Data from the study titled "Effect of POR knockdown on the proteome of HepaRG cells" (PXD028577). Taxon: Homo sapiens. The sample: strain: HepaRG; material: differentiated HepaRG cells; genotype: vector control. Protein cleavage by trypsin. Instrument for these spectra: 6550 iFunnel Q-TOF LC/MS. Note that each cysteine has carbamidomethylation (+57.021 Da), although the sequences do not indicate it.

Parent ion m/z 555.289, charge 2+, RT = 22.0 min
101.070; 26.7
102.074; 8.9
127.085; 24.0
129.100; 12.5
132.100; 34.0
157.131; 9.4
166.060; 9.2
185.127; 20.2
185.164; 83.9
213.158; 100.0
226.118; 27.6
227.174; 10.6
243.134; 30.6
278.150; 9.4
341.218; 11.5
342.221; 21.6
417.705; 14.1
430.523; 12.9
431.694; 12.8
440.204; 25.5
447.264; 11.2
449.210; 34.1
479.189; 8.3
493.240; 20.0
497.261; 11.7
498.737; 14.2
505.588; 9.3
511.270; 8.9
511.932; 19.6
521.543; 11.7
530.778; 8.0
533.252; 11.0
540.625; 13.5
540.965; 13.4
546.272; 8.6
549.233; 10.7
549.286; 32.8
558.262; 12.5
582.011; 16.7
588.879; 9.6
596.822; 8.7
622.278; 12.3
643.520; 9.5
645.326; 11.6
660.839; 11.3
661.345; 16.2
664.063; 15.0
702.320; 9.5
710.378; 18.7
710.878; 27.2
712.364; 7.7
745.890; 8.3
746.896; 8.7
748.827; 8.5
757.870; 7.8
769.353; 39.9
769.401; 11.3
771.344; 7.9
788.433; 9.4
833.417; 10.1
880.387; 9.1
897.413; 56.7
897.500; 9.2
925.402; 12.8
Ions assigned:
278.150 → y2 +MK
493.240 → y4 +TN
622.278 → y5 +E
769.353 → y6 +F
897.413 → y7 +Q
449.210 → y7^2
498.737 → y8^2 +V
213.158 → b2 +LV
341.218 → b3 +Q
129.100 → y1-H2O
880.387 → y7-NH3
440.204 → y7-H2O^2
185.164 → a2
546.272 → prec-H2O^2
101.070 → imm Q
Proposed sequence: LVQFETNMK, probability 90%
Mods: none
Protein: Mitochondrial amidoxime reducing component 2 (MTARC2, Q969Z3)
Residues: 179-187
Organism: Homo sapiens
Neutral mass: 1108.563 Da